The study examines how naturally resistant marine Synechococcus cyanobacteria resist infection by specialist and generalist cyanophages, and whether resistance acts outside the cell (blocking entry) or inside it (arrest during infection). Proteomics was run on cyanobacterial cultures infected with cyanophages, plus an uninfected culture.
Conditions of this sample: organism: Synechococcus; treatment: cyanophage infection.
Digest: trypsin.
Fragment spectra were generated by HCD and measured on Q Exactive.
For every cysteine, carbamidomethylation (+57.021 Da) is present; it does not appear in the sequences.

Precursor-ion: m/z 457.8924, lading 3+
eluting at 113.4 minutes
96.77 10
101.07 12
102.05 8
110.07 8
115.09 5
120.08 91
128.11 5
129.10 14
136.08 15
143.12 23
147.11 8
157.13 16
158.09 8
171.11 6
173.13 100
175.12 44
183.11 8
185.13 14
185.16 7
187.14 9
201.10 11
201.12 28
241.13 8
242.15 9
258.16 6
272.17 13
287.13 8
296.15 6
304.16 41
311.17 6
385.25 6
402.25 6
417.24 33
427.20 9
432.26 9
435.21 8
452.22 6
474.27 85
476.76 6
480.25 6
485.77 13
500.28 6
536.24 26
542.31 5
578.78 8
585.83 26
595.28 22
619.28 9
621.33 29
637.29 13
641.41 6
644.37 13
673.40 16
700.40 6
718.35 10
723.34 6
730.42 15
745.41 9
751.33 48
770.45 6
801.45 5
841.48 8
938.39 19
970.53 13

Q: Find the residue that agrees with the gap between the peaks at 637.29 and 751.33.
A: Gap 114.04: asparagine (N), residue mass 114.04.

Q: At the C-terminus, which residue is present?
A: That is arginine (R).

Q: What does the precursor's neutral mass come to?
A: The expression (m/z − 1.00728) × 3 evaluates to 1370.655 Da.

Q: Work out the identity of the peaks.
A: 175.12 is y1 +R, 304.16 is y2 +E, 417.24 is y3 +I, 474.27 is y4 +G, 621.33 is y5 +F, 311.17 is y5^2+, 258.16 is b2 +TR, 536.24 is b4 +YD, 637.29 is b5 +T, 751.33 is b6 +N, 158.09 is y1-NH3, 287.13 is y2-NH3, 718.35 is y6-NH3, 241.13 is b2-NH3, 619.28 is b5-H2O, 938.39 is b8-NH3, 723.34 is a6, 452.22 is precursor-NH3^3+, 143.12 is int GI-CO, 171.11 is int GI, 102.05 is E immonium, 120.08 is F immonium, 136.08 is Y immonium

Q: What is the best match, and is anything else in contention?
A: TRYDTNFGIER [0.99]

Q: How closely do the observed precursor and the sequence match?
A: The mass error is -1.8 ppm, as the calculated m/z is 457.8932.

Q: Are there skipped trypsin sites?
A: 1, namely after R2.

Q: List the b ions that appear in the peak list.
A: b2, b4, b5 and b6.